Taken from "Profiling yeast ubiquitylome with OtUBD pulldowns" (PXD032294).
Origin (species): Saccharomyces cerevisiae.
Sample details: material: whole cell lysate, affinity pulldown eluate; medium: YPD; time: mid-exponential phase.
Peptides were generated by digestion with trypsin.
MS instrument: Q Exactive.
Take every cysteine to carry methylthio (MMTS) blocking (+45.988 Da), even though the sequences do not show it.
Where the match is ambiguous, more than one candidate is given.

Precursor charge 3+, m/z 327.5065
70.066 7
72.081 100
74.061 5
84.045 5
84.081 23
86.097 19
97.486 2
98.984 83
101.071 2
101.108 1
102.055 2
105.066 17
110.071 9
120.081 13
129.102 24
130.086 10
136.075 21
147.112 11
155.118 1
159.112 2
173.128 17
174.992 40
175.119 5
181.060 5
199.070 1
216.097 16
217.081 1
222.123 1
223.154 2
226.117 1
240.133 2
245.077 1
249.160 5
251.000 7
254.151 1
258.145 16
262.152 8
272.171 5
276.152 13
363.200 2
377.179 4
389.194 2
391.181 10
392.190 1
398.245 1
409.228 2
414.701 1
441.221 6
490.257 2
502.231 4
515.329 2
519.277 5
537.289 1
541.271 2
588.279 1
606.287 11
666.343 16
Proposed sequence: VSQFKDEK - 99%
Elemental formula: C43H69N11O15; Calculated mass: 979.4975 Da; Precursor error: +0.2 ppm; Share of listed intensity explained: 46%; Backbone bonds with an ion: 6 of 7; From protein: Nucleoporin NUP157 (NUP157, P40064); Location: 1225-1232; Organism: Saccharomyces cerevisiae; Observed mass: 979.498 Da
Annotation:
| m/z | ion |
|---|---|
| 72.081 | immonium V |
| 74.061 | y(1)++ |
| 84.045 | immonium E-H2O |
| 84.081 | immonium K-NH3 |
| 101.071 | immonium Q |
| 101.108 | immonium K |
| 102.055 | immonium E |
| 120.081 | immonium F |
| 129.102 | y(1)-H2O |
| 130.086 | y(1)-NH3 |
| 147.112 | y(1) |
| 159.112 | a(2) |
| 258.145 | y(2)-H2O |
| 276.152 | y(2) |
| 389.194 | y(6)-NH3++ |
| 391.181 | y(3) |
| 441.221 | y(7)++ |
| 519.277 | y(4) |
| 666.343 | y(5) |